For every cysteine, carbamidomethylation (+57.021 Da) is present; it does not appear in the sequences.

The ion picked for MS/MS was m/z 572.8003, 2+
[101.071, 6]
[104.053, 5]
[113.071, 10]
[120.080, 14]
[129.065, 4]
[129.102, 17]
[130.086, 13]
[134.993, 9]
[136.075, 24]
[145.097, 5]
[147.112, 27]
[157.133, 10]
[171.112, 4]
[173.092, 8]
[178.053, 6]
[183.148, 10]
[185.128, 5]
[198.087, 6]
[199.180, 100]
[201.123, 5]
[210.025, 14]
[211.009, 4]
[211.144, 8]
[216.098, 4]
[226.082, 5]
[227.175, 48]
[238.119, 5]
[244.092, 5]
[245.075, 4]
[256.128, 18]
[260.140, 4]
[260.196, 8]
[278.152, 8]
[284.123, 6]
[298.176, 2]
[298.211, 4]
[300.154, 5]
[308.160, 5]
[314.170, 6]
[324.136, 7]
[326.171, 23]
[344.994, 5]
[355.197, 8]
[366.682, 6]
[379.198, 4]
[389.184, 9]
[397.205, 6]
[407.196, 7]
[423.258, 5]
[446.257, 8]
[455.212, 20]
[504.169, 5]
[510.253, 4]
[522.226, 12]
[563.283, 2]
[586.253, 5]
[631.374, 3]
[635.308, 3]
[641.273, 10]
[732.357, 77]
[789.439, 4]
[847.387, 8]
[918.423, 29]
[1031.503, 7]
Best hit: ILADPLDQ[Deamidated]MK - firm, 99%
Theoretical neutral mass: 1143.5846 Da | Precursor mass error: +1.3 ppm | Protein match: Reticulon-1 (RTN1, Q16799) | Protein's organism: Homo sapiens | Observed mass: 1143.586 Da | Order taken from the database: none
Fragment assignments:
[101.071, 6] = unassigned
[104.053, 5] = immonium M
[113.071, 10] = unassigned
[120.080, 14] = unassigned
[129.065, 4] = unassigned
[129.102, 17] = y1-18
[130.086, 13] = y1-17
[134.993, 9] = unassigned
[136.075, 24] = unassigned
[145.097, 5] = unassigned
[147.112, 27] = y1
[157.133, 10] = int(LA-28)
[171.112, 4] = unassigned
[173.092, 8] = unassigned
[178.053, 6] = unassigned
[183.148, 10] = int(PL-28)
[185.128, 5] = int(LA)
[198.087, 6] = unassigned
[199.180, 100] = a2
[201.123, 5] = unassigned
[210.025, 14] = unassigned
[211.009, 4] = unassigned
[211.144, 8] = int(PL)
[216.098, 4] = unassigned
[226.082, 5] = unassigned
[227.175, 48] = b2
[238.119, 5] = unassigned
[244.092, 5] = unassigned
[245.075, 4] = int(DQ[Deamidated])
[256.128, 18] = unassigned
[260.140, 4] = y2-18
[260.196, 8] = unassigned
[278.152, 8] = y2
[284.123, 6] = int(ADP)
[298.176, 2] = unassigned
[298.211, 4] = b3
[300.154, 5] = int(LAD)
[308.160, 5] = unassigned
[314.170, 6] = unassigned
[324.136, 7] = unassigned
[326.171, 23] = int(DPL)
[344.994, 5] = unassigned
[355.197, 8] = unassigned
[366.682, 6] = y6^2
[379.198, 4] = unassigned
[389.184, 9] = y3-18
[397.205, 6] = int(LADP)
[407.196, 7] = y3
[423.258, 5] = unassigned
[446.257, 8] = unassigned
[455.212, 20] = int(PLDQ[Deamidated])
[504.169, 5] = unassigned
[510.253, 4] = unassigned
[522.226, 12] = y4
[563.283, 2] = unassigned
[586.253, 5] = int(PLDQ[Deamidated]M)
[631.374, 3] = unassigned
[635.308, 3] = y5
[641.273, 10] = unassigned
[732.357, 77] = y6
[789.439, 4] = unassigned
[847.387, 8] = y7
[918.423, 29] = y8
[1031.503, 7] = y9

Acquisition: Organism of origin: Homo sapiens. The sample: run type: fraction series; material: post-mortem brain tissue; clinical group: dementia; fraction: ERLIC fraction 05. The proteins were cleaved with trypsin. Fragment ions were generated by HCD.